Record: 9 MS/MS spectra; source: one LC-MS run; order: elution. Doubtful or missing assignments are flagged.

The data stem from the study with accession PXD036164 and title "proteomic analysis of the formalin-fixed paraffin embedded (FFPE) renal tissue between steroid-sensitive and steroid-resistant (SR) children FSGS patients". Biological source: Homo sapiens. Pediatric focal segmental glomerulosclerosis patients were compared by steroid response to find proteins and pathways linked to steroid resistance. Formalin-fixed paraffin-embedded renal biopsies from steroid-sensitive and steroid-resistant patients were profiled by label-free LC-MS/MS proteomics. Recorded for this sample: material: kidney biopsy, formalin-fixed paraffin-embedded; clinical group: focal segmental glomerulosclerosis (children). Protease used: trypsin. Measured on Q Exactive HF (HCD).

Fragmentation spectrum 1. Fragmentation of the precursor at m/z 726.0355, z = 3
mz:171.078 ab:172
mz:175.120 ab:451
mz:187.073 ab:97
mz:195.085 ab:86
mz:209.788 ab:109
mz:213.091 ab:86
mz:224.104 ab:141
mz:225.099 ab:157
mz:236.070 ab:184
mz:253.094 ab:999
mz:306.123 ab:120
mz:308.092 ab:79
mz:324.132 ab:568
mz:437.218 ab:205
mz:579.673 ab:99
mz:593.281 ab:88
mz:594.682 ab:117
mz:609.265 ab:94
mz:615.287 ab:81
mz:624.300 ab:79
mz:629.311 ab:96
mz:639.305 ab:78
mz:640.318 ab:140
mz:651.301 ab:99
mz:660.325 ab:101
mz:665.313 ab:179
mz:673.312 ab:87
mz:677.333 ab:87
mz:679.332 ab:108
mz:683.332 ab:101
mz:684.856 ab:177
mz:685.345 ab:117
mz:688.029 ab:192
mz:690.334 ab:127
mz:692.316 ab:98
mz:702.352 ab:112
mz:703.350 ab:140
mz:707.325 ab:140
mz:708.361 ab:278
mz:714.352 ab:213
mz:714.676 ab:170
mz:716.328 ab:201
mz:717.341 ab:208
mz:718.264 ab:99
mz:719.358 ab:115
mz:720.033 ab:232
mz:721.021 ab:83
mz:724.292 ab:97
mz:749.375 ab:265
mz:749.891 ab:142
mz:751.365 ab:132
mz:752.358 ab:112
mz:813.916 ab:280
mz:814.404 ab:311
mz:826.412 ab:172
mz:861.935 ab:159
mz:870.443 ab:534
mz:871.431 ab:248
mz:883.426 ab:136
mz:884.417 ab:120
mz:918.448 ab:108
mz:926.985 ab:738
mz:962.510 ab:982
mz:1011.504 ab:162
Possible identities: {"DHALLEEQSK[Methyl]QQSNEHLR": 0.35}
Annotated peaks:
y1	175.120
a2	225.099
b2	253.094
b3-H2O	306.123
b3	324.132
b4	437.218
y11^2	684.856
b12-H2O^2	702.352
prec-H2O^3	720.033
y12^2	749.375
y14-NH3^2	861.935
y14^2	870.443
b8-H2O	918.448
y15^2	926.985
y16^2	962.510
y8	1011.504

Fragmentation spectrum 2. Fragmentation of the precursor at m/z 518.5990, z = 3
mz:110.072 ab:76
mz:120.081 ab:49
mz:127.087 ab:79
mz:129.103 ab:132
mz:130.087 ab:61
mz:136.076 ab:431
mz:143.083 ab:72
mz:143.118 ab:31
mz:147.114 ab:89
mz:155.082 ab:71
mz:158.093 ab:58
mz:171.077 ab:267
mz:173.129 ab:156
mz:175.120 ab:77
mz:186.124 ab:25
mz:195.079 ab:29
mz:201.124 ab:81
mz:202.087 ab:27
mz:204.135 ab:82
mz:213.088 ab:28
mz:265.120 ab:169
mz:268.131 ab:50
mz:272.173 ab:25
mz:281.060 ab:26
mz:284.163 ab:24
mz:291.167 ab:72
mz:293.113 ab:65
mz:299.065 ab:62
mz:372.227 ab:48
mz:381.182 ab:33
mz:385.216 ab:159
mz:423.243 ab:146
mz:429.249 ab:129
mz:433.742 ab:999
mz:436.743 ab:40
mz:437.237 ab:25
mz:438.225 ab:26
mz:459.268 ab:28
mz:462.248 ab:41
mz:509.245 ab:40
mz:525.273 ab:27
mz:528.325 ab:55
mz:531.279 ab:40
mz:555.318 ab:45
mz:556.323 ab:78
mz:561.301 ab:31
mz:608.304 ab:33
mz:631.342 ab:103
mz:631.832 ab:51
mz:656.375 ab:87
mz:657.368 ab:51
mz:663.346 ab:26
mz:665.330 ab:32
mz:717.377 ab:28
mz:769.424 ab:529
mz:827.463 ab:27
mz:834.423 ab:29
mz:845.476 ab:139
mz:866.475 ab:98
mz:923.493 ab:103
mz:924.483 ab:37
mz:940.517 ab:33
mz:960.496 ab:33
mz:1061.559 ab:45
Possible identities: {"YESLTDPSK[Methyl]LDSGK": 0.70, "YESLTDPSKLD[Methyl]SGK": 0.15}
Same sequence; the site is what is uncertain.
Annotated peaks under the best match:
y1-H2O	129.103
y1-NH3	130.087
imm Y	136.076
y1	147.114
y2-H2O	186.124
y2	204.135
a2	265.120
y3	291.167
b2	293.113
y8^2	423.243
b9-H2O^2	509.245
y10^2	531.279
internal-PSK[Methyl]LD	555.318
y12^2	631.342
y8-H2O	827.463
y8	845.476
y9	960.496
y10	1061.559

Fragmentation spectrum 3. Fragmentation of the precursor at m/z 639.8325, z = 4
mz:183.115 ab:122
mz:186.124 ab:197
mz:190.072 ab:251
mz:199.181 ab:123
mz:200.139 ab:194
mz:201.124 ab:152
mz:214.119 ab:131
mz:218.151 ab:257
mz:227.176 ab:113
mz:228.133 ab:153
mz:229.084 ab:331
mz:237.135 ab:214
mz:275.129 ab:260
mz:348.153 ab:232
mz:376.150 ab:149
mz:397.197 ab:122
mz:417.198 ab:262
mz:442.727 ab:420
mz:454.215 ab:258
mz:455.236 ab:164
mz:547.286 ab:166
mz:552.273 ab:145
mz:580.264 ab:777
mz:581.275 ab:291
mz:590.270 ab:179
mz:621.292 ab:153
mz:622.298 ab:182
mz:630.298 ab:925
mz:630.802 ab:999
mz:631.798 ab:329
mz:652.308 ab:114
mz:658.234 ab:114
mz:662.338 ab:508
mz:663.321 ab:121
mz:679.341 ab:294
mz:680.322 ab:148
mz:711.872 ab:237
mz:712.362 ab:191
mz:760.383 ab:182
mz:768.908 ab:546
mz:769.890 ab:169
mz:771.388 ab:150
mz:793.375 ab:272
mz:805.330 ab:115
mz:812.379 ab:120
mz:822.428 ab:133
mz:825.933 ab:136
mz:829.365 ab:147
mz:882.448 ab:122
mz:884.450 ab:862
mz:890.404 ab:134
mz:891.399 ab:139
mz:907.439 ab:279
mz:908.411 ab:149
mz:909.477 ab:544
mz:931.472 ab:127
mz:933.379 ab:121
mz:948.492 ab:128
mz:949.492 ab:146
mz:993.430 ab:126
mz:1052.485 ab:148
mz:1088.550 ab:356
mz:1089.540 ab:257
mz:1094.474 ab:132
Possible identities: {"HHAAYVNNLNVTEEK[Methyl]YQEALAK": 0.55, "HHAAYVNNLNVTE[Methyl]EKYQEALAK": 0.15, "HHAAYVNNLNVTEE[Methyl]KYQEALAK": 0.15}
Same sequence; the site is what is uncertain.
Protein match: Superoxide dismutase [Mn], mitochondrial (SOD2, P04179)
Protein positions: 54-75
Annotated peaks under the best match:
y2-H2O	200.139
y2-NH3	201.124
y2	218.151
b2	275.129
b7^2	397.197
b4	417.198
b8^2	454.215
a5	552.273
b5	580.264
y11^2	662.338
b6	679.341
y12^2	711.872
y13-NH3^2	760.383
y13^2	768.908
b7	793.375
y7	822.428
y15^2	882.448
b8-NH3	890.404

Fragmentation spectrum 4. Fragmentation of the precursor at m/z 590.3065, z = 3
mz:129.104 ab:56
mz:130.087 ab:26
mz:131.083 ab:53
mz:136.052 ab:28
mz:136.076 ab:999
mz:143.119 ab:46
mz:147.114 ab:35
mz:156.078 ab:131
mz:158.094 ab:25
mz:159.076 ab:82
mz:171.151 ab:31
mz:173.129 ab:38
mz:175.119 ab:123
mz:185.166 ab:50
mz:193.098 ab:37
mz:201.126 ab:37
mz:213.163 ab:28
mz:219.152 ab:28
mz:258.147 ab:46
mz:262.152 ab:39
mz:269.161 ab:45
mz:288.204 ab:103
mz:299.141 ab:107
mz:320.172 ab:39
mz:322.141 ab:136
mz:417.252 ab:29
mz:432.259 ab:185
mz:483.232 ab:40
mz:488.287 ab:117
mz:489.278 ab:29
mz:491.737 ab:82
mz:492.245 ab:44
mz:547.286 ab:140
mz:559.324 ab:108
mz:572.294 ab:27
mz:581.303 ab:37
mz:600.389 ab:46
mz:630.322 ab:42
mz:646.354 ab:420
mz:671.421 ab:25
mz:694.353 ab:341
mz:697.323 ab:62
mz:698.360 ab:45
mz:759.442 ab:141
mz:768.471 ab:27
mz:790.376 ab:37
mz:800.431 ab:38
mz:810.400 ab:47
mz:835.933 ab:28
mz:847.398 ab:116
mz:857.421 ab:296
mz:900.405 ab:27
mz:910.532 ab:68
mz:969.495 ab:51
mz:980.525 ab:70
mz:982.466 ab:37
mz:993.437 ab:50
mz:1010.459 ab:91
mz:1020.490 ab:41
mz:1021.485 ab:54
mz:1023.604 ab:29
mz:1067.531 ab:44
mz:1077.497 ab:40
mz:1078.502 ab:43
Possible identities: no confident match

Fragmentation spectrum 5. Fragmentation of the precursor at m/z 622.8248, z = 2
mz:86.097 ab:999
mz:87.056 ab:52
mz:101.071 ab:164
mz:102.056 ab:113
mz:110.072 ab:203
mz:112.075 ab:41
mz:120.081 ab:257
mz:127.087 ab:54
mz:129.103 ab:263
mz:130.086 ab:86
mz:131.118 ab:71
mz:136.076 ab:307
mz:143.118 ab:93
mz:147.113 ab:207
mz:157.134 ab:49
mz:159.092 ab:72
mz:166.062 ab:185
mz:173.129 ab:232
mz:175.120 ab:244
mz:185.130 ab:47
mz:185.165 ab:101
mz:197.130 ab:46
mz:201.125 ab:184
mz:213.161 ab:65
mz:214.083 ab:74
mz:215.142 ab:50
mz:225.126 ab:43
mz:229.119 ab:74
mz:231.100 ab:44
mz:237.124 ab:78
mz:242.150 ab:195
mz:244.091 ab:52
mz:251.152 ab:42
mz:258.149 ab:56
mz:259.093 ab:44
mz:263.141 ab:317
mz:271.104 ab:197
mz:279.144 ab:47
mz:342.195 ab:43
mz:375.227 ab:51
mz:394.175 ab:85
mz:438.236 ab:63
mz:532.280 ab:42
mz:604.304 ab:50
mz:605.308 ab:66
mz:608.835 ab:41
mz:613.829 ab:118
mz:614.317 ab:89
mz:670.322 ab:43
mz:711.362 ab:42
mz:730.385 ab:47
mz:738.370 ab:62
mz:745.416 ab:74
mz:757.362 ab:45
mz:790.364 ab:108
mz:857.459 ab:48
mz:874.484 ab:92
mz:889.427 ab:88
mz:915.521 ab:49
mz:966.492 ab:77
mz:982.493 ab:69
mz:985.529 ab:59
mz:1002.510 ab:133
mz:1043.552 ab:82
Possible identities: {"[Formyl]-HLDLSNVAGYK": 0.90}
Mods: formylation on the N-terminus
Elemental formula: C55H85N15O18
Precursor error: +12.3 ppm
Explained intensity: 39%
Protein match: Protein kinase C and casein kinase substrate in neurons protein 2 (PACSIN2, Q9UNF0)
Protein positions: 254-264
Stretches of unproven order: S5-V7, A8-Y10
Annotated peaks:
imm L/I	86.097
imm N	87.056
imm H	110.072
y1-H2O	129.103
y1-NH3	130.086
imm Y	136.076
y1	147.113
b1	166.062
a2	251.152
b2	279.144
b3	394.175
y4	438.236
y7	738.370
b7-NH3	790.364
y9	966.492

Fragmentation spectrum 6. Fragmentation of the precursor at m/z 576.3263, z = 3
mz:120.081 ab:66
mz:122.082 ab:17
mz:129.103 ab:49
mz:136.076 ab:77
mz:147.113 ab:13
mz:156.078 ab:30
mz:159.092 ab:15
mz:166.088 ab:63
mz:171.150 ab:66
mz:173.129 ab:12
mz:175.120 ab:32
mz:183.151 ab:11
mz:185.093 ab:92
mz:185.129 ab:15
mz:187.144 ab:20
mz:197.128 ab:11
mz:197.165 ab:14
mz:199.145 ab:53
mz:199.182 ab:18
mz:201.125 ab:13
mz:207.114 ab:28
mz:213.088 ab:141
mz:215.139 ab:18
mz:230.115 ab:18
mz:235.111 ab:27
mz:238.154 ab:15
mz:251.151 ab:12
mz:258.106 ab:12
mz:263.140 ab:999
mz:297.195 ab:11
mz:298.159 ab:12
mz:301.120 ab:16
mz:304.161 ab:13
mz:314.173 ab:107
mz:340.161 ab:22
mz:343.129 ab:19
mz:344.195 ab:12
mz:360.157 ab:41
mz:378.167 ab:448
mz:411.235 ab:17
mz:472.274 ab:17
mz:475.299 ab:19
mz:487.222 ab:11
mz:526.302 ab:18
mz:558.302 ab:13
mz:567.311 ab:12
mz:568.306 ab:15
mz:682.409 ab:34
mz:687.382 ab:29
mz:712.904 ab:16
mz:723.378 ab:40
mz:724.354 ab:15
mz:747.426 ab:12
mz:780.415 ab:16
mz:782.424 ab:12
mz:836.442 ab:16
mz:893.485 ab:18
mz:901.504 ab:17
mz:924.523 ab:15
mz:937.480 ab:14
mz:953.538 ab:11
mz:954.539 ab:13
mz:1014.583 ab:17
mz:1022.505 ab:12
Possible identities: {"YAEIVHLTLPDGTK[Methyl]R": 0.40}
Annotated peaks:
imm Y	136.076
y1	175.120
a2	207.114
b2	235.111
y4^2	238.154
y6^2	344.195
y4	475.299
b5-H2O	558.302
y12^2	682.409
y6	687.382
y8	901.504
y9	1014.583

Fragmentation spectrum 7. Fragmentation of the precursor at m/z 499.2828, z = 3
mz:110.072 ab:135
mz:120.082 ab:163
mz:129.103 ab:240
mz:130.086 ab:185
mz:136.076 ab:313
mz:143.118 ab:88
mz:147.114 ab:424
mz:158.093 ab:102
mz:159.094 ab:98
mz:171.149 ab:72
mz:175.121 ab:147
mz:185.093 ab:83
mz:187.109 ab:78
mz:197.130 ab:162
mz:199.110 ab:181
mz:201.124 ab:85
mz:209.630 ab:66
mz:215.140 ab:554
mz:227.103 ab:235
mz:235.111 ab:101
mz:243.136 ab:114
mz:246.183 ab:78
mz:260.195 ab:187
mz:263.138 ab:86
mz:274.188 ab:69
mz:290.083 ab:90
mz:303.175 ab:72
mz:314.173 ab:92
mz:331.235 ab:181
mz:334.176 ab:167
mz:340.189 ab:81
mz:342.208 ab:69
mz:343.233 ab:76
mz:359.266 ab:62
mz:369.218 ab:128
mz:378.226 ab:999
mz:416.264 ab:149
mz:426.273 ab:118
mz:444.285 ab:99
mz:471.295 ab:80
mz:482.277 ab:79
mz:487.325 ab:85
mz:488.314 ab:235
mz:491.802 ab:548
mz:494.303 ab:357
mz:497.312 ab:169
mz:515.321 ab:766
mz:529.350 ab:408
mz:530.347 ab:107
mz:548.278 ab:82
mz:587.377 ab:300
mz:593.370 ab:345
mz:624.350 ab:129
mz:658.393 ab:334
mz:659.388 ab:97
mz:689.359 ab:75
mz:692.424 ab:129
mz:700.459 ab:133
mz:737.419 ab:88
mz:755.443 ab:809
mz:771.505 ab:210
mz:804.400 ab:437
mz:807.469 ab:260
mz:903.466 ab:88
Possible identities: {"KTVTAM[Carbamidomethyl]DVVYALK": 0.30, "[Carbamidomethyl]-KTVTAMDVVYALK": 0.30, "K[Carbamidomethyl]TVTAMDVVYALK": 0.10}
Same sequence; the site is what is uncertain.
Annotated peaks under the best match:
y1-H2O	129.103
y1-NH3	130.086
imm Y	136.076
y1	147.114
y2	260.195
internal-DVV	314.173
y3	331.235
internal-VYA	334.176
y4	494.303
y5	593.370
b6	689.359
y6	692.424
b7	804.400
y7	807.469
b8	903.466

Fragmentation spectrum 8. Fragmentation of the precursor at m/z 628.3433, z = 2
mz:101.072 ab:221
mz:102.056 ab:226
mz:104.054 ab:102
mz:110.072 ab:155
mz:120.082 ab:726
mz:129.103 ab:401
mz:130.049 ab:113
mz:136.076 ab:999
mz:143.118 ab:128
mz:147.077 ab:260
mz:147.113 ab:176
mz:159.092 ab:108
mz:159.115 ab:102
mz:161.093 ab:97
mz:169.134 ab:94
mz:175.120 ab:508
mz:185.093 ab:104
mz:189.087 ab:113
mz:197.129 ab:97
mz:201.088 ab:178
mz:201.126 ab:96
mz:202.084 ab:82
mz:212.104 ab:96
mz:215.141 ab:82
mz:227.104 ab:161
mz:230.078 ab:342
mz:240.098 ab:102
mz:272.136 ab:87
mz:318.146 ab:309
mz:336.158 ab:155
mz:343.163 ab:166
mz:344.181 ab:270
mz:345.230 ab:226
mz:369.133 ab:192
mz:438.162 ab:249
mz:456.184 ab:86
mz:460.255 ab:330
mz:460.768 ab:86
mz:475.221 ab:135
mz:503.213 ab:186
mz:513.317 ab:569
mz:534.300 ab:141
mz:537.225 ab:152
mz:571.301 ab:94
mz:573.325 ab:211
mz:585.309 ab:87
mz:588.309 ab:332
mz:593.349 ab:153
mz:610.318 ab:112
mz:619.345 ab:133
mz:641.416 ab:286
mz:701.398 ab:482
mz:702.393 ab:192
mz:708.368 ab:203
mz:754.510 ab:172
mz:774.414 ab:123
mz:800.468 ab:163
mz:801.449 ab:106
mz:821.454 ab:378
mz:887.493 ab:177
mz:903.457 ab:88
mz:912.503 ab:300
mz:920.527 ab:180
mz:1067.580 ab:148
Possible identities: {"STFVLDEFK[Methyl]R": 0.65, "STFVLDE[Methyl]FKR": 0.20}
Same sequence; the site is what is uncertain.
Protein match: Elongation factor 1-gamma (EEF1G, P26641)
Protein positions: 286-295
Annotated peaks under the best match:
imm E	102.056
imm F	120.082
a2	161.093
y1	175.120
b2	189.087
b3-H2O	318.146
b3	336.158
y7^2	460.768
y8^2	534.300
y4	593.349
prec-H2O^2	619.345
y5	708.368
y6	821.454
y7	920.527
y8	1067.580

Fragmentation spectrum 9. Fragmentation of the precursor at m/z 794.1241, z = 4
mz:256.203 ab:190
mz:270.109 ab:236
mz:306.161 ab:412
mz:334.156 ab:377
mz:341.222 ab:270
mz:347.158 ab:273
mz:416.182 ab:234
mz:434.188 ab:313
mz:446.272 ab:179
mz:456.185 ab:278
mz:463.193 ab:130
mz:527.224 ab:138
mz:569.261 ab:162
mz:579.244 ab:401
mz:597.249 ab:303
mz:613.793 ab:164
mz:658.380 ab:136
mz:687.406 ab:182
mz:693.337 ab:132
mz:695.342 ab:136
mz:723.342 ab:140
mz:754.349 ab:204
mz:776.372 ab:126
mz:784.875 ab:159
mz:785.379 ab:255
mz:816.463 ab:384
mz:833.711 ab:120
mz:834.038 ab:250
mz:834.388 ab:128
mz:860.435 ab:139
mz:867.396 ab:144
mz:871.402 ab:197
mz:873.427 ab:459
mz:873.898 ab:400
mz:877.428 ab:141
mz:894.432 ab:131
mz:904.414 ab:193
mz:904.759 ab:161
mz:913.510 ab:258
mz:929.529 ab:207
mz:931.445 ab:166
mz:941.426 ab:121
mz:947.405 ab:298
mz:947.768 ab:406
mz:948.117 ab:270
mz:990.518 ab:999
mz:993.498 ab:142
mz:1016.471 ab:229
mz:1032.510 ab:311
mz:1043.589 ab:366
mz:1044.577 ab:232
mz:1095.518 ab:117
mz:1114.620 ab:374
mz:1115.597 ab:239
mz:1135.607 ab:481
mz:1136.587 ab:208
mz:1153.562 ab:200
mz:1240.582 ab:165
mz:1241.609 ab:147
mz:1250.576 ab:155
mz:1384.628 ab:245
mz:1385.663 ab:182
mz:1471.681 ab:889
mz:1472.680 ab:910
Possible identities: {"FWEVISDEHGIDPTGTYH[Carbamidomethyl]GDSDLQLER": 0.30}
Annotated peaks:
a2	306.161
b2	334.156
b3	463.193
y10^2	613.793
y5	658.380
y19^3	723.342
b13-H2O^2	754.349
y22^3	833.711
y22^3+i	834.038
y7	860.435
y23^3	871.402
y24^3	904.414
y9	1032.510
y12-H2O	1472.680